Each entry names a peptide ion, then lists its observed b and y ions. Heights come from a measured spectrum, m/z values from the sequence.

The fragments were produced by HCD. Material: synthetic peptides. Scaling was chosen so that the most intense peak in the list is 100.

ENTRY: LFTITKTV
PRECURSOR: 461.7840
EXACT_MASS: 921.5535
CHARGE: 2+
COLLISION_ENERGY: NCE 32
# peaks
#1 118.086 (95.0) "y1+"
#2 219.134 (34.0) "y2+"
#3 261.160 (71.0) "b2+"
#4 347.229 (76.0) "y3+"
#5 362.207 (22.0) "b3+"
#6 448.277 (87.0) "y4+"
#7 561.361 (35.0) "y5+"
#8 662.408 (100.0) "y6+"
#9 809.477 (23.0) "y7+"

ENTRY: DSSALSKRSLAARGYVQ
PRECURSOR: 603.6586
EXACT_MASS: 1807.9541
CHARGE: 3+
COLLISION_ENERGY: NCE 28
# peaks
#1 147.076 (34.0) "y1+"
#2 203.066 (18.0) "b2+"
#3 246.145 (3.0) "y2+"
#4 290.098 (5.0) "b3+"
#5 361.135 (10.0) "b4+"
#6 423.227 (2.0) "b8++"
#7 466.743 (2.0) "b9++"
#8 474.219 (4.0) "b5+"
#9 523.285 (4.0) "b10++"
#10 560.815 (8.0) "y10++"
#11 594.323 (1.0) "b12++"
#12 622.331 (1.0) "y5+"
#13 624.862 (12.0) "y11++"
#14 668.378 (83.0) "y12++"
#15 672.373 (2.0) "b13++"
#16 693.368 (4.0) "y6+"
#17 724.920 (86.0) "y13++"
#18 760.439 (64.0) "y14++"
#19 764.405 (11.0) "y7+"
#20 782.416 (8.0) "b15++"
#21 803.955 (100.0) "y15++"
#22 831.950 (36.0) "b16++"
#23 847.471 (5.0) "y16++"
#24 964.521 (4.0) "y9+"

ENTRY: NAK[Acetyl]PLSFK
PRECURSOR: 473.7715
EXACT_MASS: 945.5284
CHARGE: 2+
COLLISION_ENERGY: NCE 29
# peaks
#1 147.113 (6.0) "y1+"
#2 186.087 (11.0) "b2+"
#3 294.181 (5.0) "y2+"
#4 296.179 (2.0) "y5++"
#5 356.193 (28.0) "b3+"
#6 381.213 (15.0) "y3+"
#7 416.750 (3.0) "y7++"
#8 494.297 (4.0) "y4+"
#9 591.350 (100.0) "y5+"
#10 761.456 (29.0) "y6+"
#11 832.493 (5.0) "y7+"

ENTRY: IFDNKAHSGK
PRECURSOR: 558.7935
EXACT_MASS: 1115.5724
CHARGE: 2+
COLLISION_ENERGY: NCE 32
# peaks
#1 147.113 (16.0) "y1+"
#2 204.134 (8.0) "y2+"
#3 261.160 (13.0) "b2+"
#4 291.166 (28.0) "y3+"
#5 371.204 (18.0) "y7++"
#6 376.187 (7.0) "b3+"
#7 428.225 (24.0) "y4+"
#8 428.717 (17.0) "y8++"
#9 499.262 (29.0) "y5+"
#10 502.251 (100.0) "y9++"
#11 627.357 (13.0) "y6+"
#12 741.400 (25.0) "y7+"
#13 856.427 (96.0) "y8+"
#14 1003.496 (37.0) "y9+"

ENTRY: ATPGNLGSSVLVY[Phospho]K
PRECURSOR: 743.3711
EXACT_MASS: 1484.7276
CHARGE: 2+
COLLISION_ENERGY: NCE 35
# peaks
#1 147.113 (23.0) "y1+"
#2 173.092 (4.0) "b2+"
#3 390.142 (100.0) "y2+"
#4 489.211 (46.0) "y3+"
#5 602.295 (36.0) "y4+"
#6 657.329 (28.0) "y12++"
#7 788.395 (6.0) "y6+"
#8 875.427 (17.0) "y7+"
#9 932.449 (50.0) "y8+"
#10 1045.533 (7.0) "y9+"
#11 1159.576 (13.0) "y10+"
#12 1216.597 (7.0) "y11+"

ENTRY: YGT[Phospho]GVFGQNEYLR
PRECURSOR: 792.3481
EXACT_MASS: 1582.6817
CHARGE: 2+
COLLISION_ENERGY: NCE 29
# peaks
#1 175.119 (7.0) "y1+"
#2 221.092 (4.0) "b2+"
#3 288.203 (4.0) "y2+"
#4 402.106 (8.0) "b3+"
#5 451.266 (6.0) "y3+"
#6 459.128 (2.0) "b4+"
#7 513.754 (4.0) "y8++"
#8 558.196 (5.0) "b5+"
#9 563.288 (2.0) "y9++"
#10 580.309 (3.0) "y4+"
#11 694.352 (12.0) "y5+"
#12 822.410 (9.0) "y6+"
#13 879.432 (53.0) "y7+"
#14 1026.500 (100.0) "y8+"
#15 1125.569 (9.0) "y9+"
#16 1182.590 (13.0) "y10+"

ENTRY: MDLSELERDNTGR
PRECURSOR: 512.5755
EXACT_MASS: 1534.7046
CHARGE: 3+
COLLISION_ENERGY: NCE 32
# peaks
#1 175.119 (4.0) "y1+"
#2 247.075 (19.0) "b2+"
#3 359.683 (7.0) "y6++"
#4 360.159 (2.0) "b3+"
#5 424.204 (2.0) "y7++"
#6 447.231 (8.0) "y4+"
#7 480.746 (14.0) "y8++"
#8 545.268 (15.0) "y9++"
#9 562.258 (3.0) "y5+"
#10 588.784 (67.0) "y10++"
#11 645.326 (86.0) "y11++"
#12 702.839 (100.0) "y12++"

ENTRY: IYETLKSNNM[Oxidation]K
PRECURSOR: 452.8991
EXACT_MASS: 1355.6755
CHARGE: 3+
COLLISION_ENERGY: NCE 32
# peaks
#1 147.113 (37.5) "y1+"
#2 277.155 (20.0) "b2+"
#3 294.148 (22.5) "y2+"
#4 369.184 (25.0) "y6++"
#5 408.191 (12.5) "y3+"
#6 425.726 (17.5) "y7++"
#7 476.250 (47.5) "y8++"
#8 522.234 (10.0) "y4+"
#9 540.771 (55.0) "y9++"
#10 609.266 (100.0) "y5+"
#11 622.303 (77.5) "y10++"
#12 737.361 (77.5) "y6+"
#13 850.445 (27.5) "y7+"
#14 951.493 (37.5) "y8+"
#15 1080.535 (7.5) "y9+"

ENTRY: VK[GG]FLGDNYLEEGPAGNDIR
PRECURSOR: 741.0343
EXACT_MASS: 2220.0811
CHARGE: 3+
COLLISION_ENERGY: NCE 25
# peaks
#1 175.119 (6.0) "y1+"
#2 288.203 (26.0) "y2+"
#3 342.214 (7.0) "b2+"
#4 371.696 (43.0) "y7++"
#5 400.206 (23.0) "y8++"
#6 403.230 (4.0) "y3+"
#7 444.732 (5.0) "b7++"
#8 464.728 (4.0) "y9++"
#9 489.282 (4.0) "b3+"
#10 517.273 (7.0) "y4+"
#11 526.264 (20.0) "b8++"
#12 529.249 (3.0) "y10++"
#13 574.294 (39.0) "y5+"
#14 582.806 (7.0) "b9++"
#15 585.791 (4.0) "y11++"
#16 602.366 (9.0) "b4+"
#17 645.331 (13.0) "y6+"
#18 647.327 (7.0) "b10++"
#19 659.388 (2.0) "b5+"
#20 667.323 (2.0) "y12++"
#21 711.849 (3.0) "b11++"
#22 740.359 (4.0) "b12++"
#23 742.384 (100.0) "y7+"
#24 774.414 (7.0) "b6+"
#25 799.406 (89.0) "y8+"
#26 888.457 (33.0) "b7+"
#27 928.448 (52.0) "y9+"
#28 1051.521 (58.0) "b8+"
#29 1057.491 (55.0) "y10+"
#30 1164.605 (18.0) "b9+"
#31 1170.575 (10.0) "y11+"
#32 1293.647 (9.0) "b10+"
#33 1422.690 (6.0) "b11+"
#34 1479.711 (7.0) "b12+"

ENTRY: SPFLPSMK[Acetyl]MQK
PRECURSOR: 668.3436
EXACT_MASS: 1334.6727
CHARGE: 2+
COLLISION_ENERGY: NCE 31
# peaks
#1 147.113 (2.0) "y1+"
#2 185.092 (16.0) "b2+"
#3 275.171 (2.0) "y2+"
#4 332.160 (59.0) "b3+"
#5 406.212 (4.0) "y3+"
#6 445.245 (13.0) "b4+"
#7 446.225 (12.0) "y7++"
#8 502.767 (2.0) "y8++"
#9 576.317 (4.0) "y4+"
#10 624.828 (2.0) "y10++"
#11 707.358 (4.0) "y5+"
#12 794.390 (6.0) "y6+"
#13 891.443 (100.0) "y7+"
#14 1004.527 (12.0) "y8+"
#15 1151.595 (7.0) "y9+"

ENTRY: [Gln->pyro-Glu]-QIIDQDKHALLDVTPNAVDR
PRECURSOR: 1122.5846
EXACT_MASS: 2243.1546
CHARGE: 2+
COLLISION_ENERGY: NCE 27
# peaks
#1 175.119 (50.0) "y1+"
#2 290.146 (8.0) "y2+"
#3 453.234 (7.0) "b4+"
#4 671.347 (51.0) "y6+"
#5 696.320 (11.0) "b6+"
#6 710.881 (15.0) "y13++"
#7 772.395 (48.0) "y7+"
#8 774.928 (100.0) "y14++"
#9 832.442 (8.0) "y15++"
#10 871.463 (58.0) "y8+"
#11 896.471 (74.0) "y16++"
#12 953.984 (19.0) "y17++"
#13 961.474 (6.0) "b8+"
#14 986.490 (47.0) "y9+"
#15 1010.527 (8.0) "y18++"
#16 1032.511 (30.0) "b9+"
#17 1099.574 (41.0) "y10+"
#18 1145.595 (31.0) "b10+"
#19 1212.658 (38.0) "y11+"
#20 1258.679 (38.0) "b11+"
#21 1283.695 (44.0) "y12+"
#22 1373.706 (42.0) "b12+"
#23 1420.754 (61.0) "y13+"
#24 1472.774 (21.0) "b13+"
#25 1573.822 (16.0) "b14+"